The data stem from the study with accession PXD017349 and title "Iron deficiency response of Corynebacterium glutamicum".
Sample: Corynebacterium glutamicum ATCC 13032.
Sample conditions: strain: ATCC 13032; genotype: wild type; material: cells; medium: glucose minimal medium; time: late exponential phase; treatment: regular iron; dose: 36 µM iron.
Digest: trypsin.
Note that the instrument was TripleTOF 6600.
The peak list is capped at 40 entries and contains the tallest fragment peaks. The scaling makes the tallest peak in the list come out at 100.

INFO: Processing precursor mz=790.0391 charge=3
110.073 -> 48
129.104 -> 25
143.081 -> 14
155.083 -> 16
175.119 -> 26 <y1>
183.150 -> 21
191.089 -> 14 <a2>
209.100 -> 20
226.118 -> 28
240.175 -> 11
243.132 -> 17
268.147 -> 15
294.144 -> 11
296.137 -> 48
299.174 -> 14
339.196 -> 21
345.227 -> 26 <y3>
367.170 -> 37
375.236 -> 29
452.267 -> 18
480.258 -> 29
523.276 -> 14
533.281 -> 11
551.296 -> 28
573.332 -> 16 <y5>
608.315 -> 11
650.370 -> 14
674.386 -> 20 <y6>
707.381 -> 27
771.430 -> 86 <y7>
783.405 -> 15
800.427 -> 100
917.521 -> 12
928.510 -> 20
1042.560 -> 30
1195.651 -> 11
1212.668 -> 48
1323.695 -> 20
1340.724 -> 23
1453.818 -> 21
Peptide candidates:
1. SMDSLNQFGTQDSSVPTLDAVR: low, 60%
Likely co-fragmented peptide: TGHALAVGPILQGLNKPVNDLSR, charge 3, m/z 790.78; its peaks: 296.137 = b3; 367.170 = b4; 375.236 = y3; 480.258 = b5; 551.296 = b6; 707.381 = b8; 800.427 = y7; 917.521 = b10; 1042.560 = y9; 1212.668 = y11; 1340.724 = y12; 1453.818 = y13